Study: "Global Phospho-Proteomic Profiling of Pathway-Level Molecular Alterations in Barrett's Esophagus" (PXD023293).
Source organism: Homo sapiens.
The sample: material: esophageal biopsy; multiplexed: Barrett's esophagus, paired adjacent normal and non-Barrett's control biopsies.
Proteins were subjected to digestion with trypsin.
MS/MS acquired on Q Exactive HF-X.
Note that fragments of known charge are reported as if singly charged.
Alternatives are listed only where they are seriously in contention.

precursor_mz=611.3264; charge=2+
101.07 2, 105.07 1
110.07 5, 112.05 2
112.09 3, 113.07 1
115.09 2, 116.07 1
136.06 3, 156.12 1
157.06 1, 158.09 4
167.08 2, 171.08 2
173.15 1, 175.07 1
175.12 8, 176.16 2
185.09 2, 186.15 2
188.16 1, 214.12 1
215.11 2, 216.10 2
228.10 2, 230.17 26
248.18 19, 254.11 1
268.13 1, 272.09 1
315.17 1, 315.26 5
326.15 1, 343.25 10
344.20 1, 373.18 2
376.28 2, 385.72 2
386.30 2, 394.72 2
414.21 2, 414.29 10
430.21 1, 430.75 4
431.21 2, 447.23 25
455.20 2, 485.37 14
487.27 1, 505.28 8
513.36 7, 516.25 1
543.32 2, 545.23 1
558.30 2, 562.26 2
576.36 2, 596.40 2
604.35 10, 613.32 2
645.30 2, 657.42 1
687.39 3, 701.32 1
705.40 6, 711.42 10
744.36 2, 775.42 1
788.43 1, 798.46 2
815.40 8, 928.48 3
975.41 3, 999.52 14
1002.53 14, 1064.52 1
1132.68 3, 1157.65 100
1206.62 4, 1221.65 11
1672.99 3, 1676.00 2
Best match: (+229.16)-LAVM(+15.99)DSQGR [0.99]
Chemical formula: C47[13C]4H89N14[15N]O17S
Precursor error: -0.3 ppm
Explained intensity: 38%
Backbone bonds with an ion: 6 of 8
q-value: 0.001
Protein: Epidermal growth factor receptor kinase substrate 8-like protein 1 (EPS8L1, Q8TE68)
Residues: 62-70
Species: Homo sapiens
Fragment ions: 101.07 (imm Q); 112.09 (imm R-NH3); 158.09 (y1-NH3); 175.12 (y1); 215.11 (y2-NH3); 230.17 (tag ion); 315.26 (a1); 343.25 (b1); 386.30 (a2); 414.29 (b2); 430.21 (y4-NH3); 447.23 (y4); 485.37 (a3); 513.36 (b3); 545.23 (y5-NH3); 562.26 (y5); 596.40 (b4-CH4SO); 645.30 (y6-CH4SO); 711.42 (b5-CH4SO); 744.36 (y7-CH4SO); 775.42 (b5); 798.46 (b6-CH4SO); 815.40 (y8-CH4SO); 1221.65 (parent)